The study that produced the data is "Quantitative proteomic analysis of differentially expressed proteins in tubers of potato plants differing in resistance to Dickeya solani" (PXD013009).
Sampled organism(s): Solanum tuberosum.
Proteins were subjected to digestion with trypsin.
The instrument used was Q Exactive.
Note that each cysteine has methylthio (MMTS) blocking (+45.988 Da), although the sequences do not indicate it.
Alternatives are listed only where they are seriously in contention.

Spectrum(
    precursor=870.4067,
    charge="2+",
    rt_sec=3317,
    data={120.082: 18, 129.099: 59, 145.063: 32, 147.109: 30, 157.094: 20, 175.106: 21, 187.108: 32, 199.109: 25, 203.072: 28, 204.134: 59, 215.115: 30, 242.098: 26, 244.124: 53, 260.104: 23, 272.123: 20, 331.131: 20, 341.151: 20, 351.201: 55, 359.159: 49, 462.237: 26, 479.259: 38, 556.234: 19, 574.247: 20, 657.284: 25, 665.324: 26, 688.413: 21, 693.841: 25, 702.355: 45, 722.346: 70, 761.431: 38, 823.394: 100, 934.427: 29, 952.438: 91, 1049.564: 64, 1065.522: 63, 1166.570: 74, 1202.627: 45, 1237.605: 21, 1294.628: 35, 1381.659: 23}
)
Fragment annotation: 204.134 y_2 +GK | 351.201 y_3 +F | 479.259 y_4 +Q | 665.324 y_6 +GE | 722.346 y_7 +G | 823.394 y_8 +T | 952.438 y_9 +E | 1065.522 y_10 +L | 1166.570 y_11 +T | 1237.605 y_12 +A | 1294.628 y_13 +G | 1381.659 y_14 +S | 359.159 b_4 | 574.247 b_7 +SGA | 187.108 y_2-17 | 462.237 y_4-17 | 934.427 y_9-18 | 556.234 b_7-18 | 657.284 b_8-18 | 272.123 GVD internal | 120.082 F immonium
Potential peptides:
* SGVDSGATLETGGEQFGK, probability 99%
Chemical formula: C72H114N20O30 | Calculated mass: 1738.8010 Da | Precursor error: -1.2 ppm | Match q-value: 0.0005 | Neutral mass: 1738.799 Da